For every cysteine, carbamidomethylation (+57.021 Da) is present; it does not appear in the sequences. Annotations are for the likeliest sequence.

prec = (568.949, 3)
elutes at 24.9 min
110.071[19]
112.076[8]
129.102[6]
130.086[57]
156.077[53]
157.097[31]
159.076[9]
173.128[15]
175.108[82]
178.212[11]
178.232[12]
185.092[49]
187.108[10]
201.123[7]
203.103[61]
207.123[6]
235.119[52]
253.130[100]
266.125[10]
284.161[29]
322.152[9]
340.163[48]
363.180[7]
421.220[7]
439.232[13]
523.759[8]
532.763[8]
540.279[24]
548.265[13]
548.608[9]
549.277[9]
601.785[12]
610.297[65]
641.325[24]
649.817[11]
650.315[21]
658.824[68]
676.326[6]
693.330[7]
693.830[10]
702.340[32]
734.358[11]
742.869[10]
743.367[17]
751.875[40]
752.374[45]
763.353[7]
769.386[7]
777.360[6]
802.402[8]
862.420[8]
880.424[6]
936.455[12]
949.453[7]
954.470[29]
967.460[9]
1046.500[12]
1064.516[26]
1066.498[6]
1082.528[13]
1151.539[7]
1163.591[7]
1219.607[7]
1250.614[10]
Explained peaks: y1 156.077; y2 253.130; y3 340.163; y4 439.232; y5 540.279; y6 641.325; y7 769.386; y9 954.470; y10 1082.528; y11++ 610.297; y12++ 658.824; y13++ 702.340; y14++ 751.875; y15++ 802.402; b2 203.103; b9 936.455; b10 1064.516; b10++ 532.763; y2-H2O 235.119; y3-H2O 322.152; y4-H2O 421.220; y8-NH3 880.424; y11-NH3++ 601.785; y12-H2O++ 649.817; y12-NH3++ 650.315; y13-H2O++ 693.330; y13-NH3++ 693.830; y14-H2O++ 742.869; y14-NH3++ 743.367; b2-H2O 185.092; b3-H2O 284.161; b10-H2O 1046.500; b10-H2O++ 523.759; a2 175.108; int(TV-CO) 173.128; int(VS) 187.108; int(TV) 201.123; int(HQ) 266.125; int(PHQ) 363.180; imm(H) 110.071; y14++ M+1 752.374
Peptide call: TTVSPHQGQQTTVSPH [99%]
Mods: none; Molecular formula: C71H113N23O26; Matched intensity: 80%; Backbone bonds with an ion: 14 of 15; Neutral mass: 1703.825 Da

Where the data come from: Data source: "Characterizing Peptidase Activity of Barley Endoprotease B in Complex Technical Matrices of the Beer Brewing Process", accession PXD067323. Species in the dataset: Hordeum vulgare subsp. vulgare and Komagataella phaffii. Take into account that no protease digestion was applied to these peptides. Which instrument and fragmentation? Orbitrap Fusion Lumos and HCD.